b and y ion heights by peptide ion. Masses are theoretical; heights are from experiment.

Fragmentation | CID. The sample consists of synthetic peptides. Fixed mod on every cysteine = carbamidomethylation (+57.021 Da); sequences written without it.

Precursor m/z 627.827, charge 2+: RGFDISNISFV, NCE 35
[265.155, 33] y(2)+
[352.187, 24] y(3)+
[452.238, 21] b(8)++
[465.271, 6] y(4)+
[476.225, 3] b(4)+
[495.754, 15] b(9)++
[569.288, 70] b(10)++
[579.314, 6] y(5)+
[589.309, 24] b(5)+
[666.346, 9] y(6)+
[676.341, 6] b(6)+
[790.384, 18] b(7)+
[903.468, 100] b(8)+
[990.500, 76] b(9)+
[1137.569, 12] b(10)+

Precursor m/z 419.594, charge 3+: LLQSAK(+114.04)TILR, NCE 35
[175.119, 4] y(1)+
[201.147, 1] y(3)++
[227.175, 38] b(2)+
[251.671, 1] y(4)++
[288.203, 24] y(2)+
[355.234, 9] b(3)+
[372.740, 23] y(5)++
[378.224, 12] b(6)++
[401.287, 24] y(3)+
[408.259, 21] y(6)++
[428.748, 2] b(7)++
[442.266, 3] b(4)+
[451.775, 19] y(7)++
[485.290, 6] b(8)++
[502.335, 29] y(4)+
[513.303, 5] b(5)+
[515.804, 100] y(8)++
[541.832, 2] b(9)++
[572.346, 21] y(9)++
[744.473, 1] y(5)+

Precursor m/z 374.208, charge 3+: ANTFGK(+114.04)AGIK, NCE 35
[147.113, 6] y(1)+
[159.113, 1] y(3)++
[186.087, 17] b(2)+
[194.631, 1] y(4)++
[260.197, 4] y(2)+
[287.135, 10] b(3)+
[315.700, 6] y(5)++
[317.218, 20] y(3)+
[344.211, 40] y(6)++
[388.255, 23] y(4)+
[402.704, 6] b(7)++
[417.745, 34] y(7)++
[431.214, 5] b(8)++
[434.203, 3] b(4)+
[468.269, 100] y(8)++
[487.756, 3] b(9)++
[491.225, 1] b(5)+
[525.291, 10] y(9)++
[687.415, 5] y(6)+

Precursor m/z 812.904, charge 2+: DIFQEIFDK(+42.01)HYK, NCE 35
[310.176, 14] y(2)+
[376.187, 8] b(3)+
[440.222, 4] y(6)++
[447.235, 23] y(3)+
[496.764, 4] y(7)++
[504.245, 6] b(4)+
[561.285, 3] y(8)++
[617.341, 56] y(4)+
[625.314, 23] y(9)++
[633.288, 43] b(5)+
[698.848, 68] y(10)++
[732.367, 49] y(5)+
[739.851, 5] b(11)++
[746.372, 25] b(6)+
[755.390, 13] y(11)++
[879.436, 100] y(6)+
[893.440, 12] b(7)+
[992.520, 65] y(7)+
[1008.467, 9] b(8)+
[1121.563, 62] y(8)+
[1178.573, 10] b(9)+
[1249.621, 18] y(9)+
[1315.632, 24] b(10)+
[1396.690, 5] y(10)+
[1478.695, 23] b(11)+

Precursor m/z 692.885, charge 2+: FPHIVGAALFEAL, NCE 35
[203.139, 2] y(2)+
[332.182, 4] y(3)+
[382.187, 1] b(3)+
[453.763, 2] b(9)++
[479.250, 9] y(4)+
[495.271, 4] b(4)+
[527.298, 6] b(10)++
[570.824, 8] y(11)++
[592.334, 57] y(5)+
[594.340, 13] b(5)+
[619.351, 6] y(12)++
[627.338, 100] b(12)++
[651.361, 2] b(6)+
[663.371, 4] y(6)+
[722.398, 11] b(7)+
[791.430, 7] y(8)+
[793.436, 14] b(8)+
[890.498, 4] y(9)+
[906.520, 38] b(9)+
[1053.588, 22] b(10)+
[1140.641, 4] y(11)+
[1182.631, 22] b(11)+
[1253.668, 3] b(12)+

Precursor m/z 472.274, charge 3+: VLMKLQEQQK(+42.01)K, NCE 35
[213.160, 7] b(2)+
[536.311, 3] y(8)++
[601.832, 100] y(9)++
[658.374, 17] y(10)++

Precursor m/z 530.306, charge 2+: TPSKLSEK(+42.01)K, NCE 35
[199.108, 14] b(2)+
[286.140, 10] b(3)+
[317.218, 19] y(2)+
[372.200, 9] b(7)++
[387.740, 5] y(6)++
[414.235, 6] b(4)+
[431.256, 68] y(7)++
[446.261, 9] y(3)+
[457.253, 9] b(8)++
[479.782, 100] y(8)++
[614.351, 2] b(6)+
[646.377, 7] y(5)+
[743.393, 9] b(7)+
[774.472, 24] y(6)+
[861.504, 35] y(7)+
[913.499, 24] b(8)+
[958.557, 1] y(8)+

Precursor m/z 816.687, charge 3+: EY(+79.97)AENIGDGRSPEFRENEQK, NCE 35
[275.171, 3] y(2)+
[402.204, 2] y(6)++
[475.738, 18] y(7)++
[518.257, 3] y(4)+
[573.159, 2] b(4)+
[588.786, 9] y(9)++
[632.302, 6] y(10)++
[647.299, 1] y(5)+
[685.275, 2] b(12)++
[687.202, 3] b(5)+
[710.352, 3] y(11)++
[738.863, 100] y(12)++
[796.377, 12] y(13)++
[800.286, 6] b(6)+
[824.887, 31] y(14)++
[857.308, 1] b(7)+
[881.429, 12] y(15)++
[901.381, 1] b(15)++
[938.451, 14] y(16)++
[950.469, 3] y(7)+
[965.902, 2] b(16)++
[972.335, 4] b(8)+
[1002.972, 5] y(17)++
[1022.923, 2] b(17)++
[1029.356, 5] b(9)+
[1038.491, 9] y(18)++
[1079.512, 9] y(8)+
[1087.445, 8] b(18)++
[1151.474, 4] b(19)++

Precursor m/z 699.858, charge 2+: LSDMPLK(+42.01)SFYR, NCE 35
[316.150, 20] b(3)+
[338.182, 4] y(2)+
[447.191, 7] b(4)+
[476.766, 21] y(7)++
[485.251, 5] y(3)+
[542.286, 9] y(8)++
[544.244, 1] b(5)+
[572.283, 25] y(4)+
[599.800, 4] y(9)++
[643.316, 3] y(10)++
[657.328, 3] b(6)+
[742.388, 9] y(5)+
[827.433, 10] b(7)+
[855.472, 5] y(6)+
[914.465, 2] b(8)+
[952.525, 100] y(7)+
[1061.534, 2] b(9)+
[1083.566, 7] y(8)+
[1198.593, 7] y(9)+
[1224.597, 2] b(10)+
[1285.625, 1] y(10)+

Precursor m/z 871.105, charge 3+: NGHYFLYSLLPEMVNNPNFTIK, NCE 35
[260.197, 2] y(2)+
[360.208, 1] y(6)++
[361.245, 10] y(3)+
[472.194, 2] b(4)+
[491.725, 3] b(8)++
[508.313, 4] y(4)+
[548.267, 12] b(9)++
[589.305, 4] y(10)++
[604.809, 14] b(10)++
[619.262, 1] b(5)+
[622.356, 3] y(5)+
[653.827, 2] y(11)++
[702.353, 100] y(12)++
[717.856, 10] b(12)++
[719.409, 44] y(6)+
[732.346, 4] b(6)+
[758.895, 15] y(13)++
[783.376, 17] b(13)++
[815.437, 3] y(14)++
[832.911, 17] b(14)++
[833.452, 52] y(7)+
[858.953, 12] y(15)++
[889.932, 6] b(15)++
[895.410, 7] b(7)+
[940.485, 3] y(16)++
[947.495, 96] y(8)+
[982.442, 7] b(8)+
[995.480, 9] b(17)++
[997.027, 2] y(17)++
[1046.563, 19] y(9)+
[1052.501, 6] b(18)++
[1070.561, 2] y(18)++
[1095.526, 17] b(9)+
[1126.036, 47] b(19)++
[1152.093, 1] y(19)++
[1176.560, 19] b(20)++
[1177.603, 14] y(10)+
[1208.610, 67] b(10)+
[1233.102, 39] b(21)++
[1306.646, 2] y(11)+
[1403.699, 28] y(12)+
[1434.705, 2] b(12)+

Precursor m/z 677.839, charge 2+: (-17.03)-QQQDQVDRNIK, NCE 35
[240.098, 16] b(2)+
[260.197, 5] y(2)+
[323.188, 1] y(5)++
[368.156, 35] b(3)+
[372.722, 10] y(6)++
[374.240, 10] y(3)+
[436.751, 48] y(7)++
[483.183, 46] b(4)+
[491.223, 6] b(8)++
[494.265, 9] y(8)++
[530.341, 100] y(4)+
[548.244, 5] b(9)++
[558.294, 12] y(9)++
[604.786, 21] b(10)++
[611.242, 27] b(5)+
[622.323, 2] y(10)++
[645.368, 62] y(5)+
[710.310, 44] b(6)+
[744.436, 33] y(6)+
[825.337, 3] b(7)+
[872.495, 44] y(7)+
[981.438, 26] b(8)+
[987.522, 16] y(8)+
[1095.481, 69] b(9)+
[1115.580, 1] y(9)+
[1208.565, 88] b(10)+

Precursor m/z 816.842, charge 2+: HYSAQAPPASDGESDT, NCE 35
[322.124, 1] y(3)+
[388.162, 3] b(3)+
[587.257, 15] b(5)+
[591.762, 2] b(12)++
[623.216, 7] y(6)+
[656.284, 3] b(13)++
[658.294, 100] b(6)+
[699.800, 7] b(14)++
[710.247, 14] y(7)+
[755.347, 8] b(7)+
[757.313, 8] b(15)++
[781.285, 3] y(8)+
[852.400, 1] b(8)+
[878.337, 7] y(9)+
[923.437, 17] b(9)+
[975.390, 96] y(10)+
[1010.469, 6] b(10)+
[1046.427, 13] y(11)+
[1125.496, 6] b(11)+
[1174.486, 1] y(12)+
[1182.517, 1] b(12)+
[1245.523, 1] y(13)+
[1311.560, 8] b(13)+
[1398.592, 1] b(14)+

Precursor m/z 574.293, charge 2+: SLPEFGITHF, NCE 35
[201.123, 2] b(2)+
[404.193, 1] y(3)+
[427.219, 1] b(4)+
[474.235, 100] y(8)++
[491.753, 5] b(9)++
[517.277, 3] y(4)+
[721.367, 2] y(6)+
[947.462, 11] y(8)+
[982.499, 3] b(9)+